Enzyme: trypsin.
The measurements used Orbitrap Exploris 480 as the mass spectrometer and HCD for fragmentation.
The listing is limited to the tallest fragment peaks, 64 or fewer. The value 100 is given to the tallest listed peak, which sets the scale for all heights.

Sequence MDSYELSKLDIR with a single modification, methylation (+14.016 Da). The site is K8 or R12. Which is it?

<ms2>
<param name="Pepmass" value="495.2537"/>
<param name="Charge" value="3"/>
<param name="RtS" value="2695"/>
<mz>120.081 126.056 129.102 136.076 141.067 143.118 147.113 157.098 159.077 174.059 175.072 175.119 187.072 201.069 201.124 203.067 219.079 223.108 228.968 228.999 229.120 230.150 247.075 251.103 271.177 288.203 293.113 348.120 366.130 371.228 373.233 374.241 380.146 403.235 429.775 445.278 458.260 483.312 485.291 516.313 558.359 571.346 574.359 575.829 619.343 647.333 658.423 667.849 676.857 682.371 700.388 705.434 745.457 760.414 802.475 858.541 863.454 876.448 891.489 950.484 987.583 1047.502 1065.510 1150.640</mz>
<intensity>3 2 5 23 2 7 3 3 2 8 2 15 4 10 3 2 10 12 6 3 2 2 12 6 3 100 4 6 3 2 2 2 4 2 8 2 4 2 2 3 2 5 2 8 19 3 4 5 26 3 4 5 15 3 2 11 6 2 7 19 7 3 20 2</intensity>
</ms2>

Fits K8, not R12: y1 at 175.119, y2 at 288.203 and y4 at 516.313. The peptide is MDSYELSK(me)LDIR; the site is K8.

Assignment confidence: 90%
Interpreted peaks: 288.20 (y2), 676.86 (y11 2+), 136.08 (imm. Y), 619.34 (y10 2+), 745.46 (y6), 175.12 (y1), 223.11 (SY-CO internal), 247.08 (b2), 858.54 (y7), 219.08 (a2), 575.83 (y9 2+), 429.78 (y7 2+), 987.58 (y8), 348.12 (DSY-H2O internal), 251.10 (SY internal), 667.85 (y11-H2O 2+), 458.26 (SK(me)LD internal), 380.15 (SYE internal), 658.42 (y5), 293.11 (YE internal), 516.31 (y4), 201.12 (LS internal), 271.18 (y2-NH3), 366.13 (DSY internal), 403.24 (y3), 203.07 (DS internal), 175.07 (DS-CO internal), 485.29 (y8-H2O 2+), 230.15 (SK(me) internal), 373.23 (y6 2+), 229.12 (LD internal), 371.23 (K(me)LD internal), 1150.64 (y9)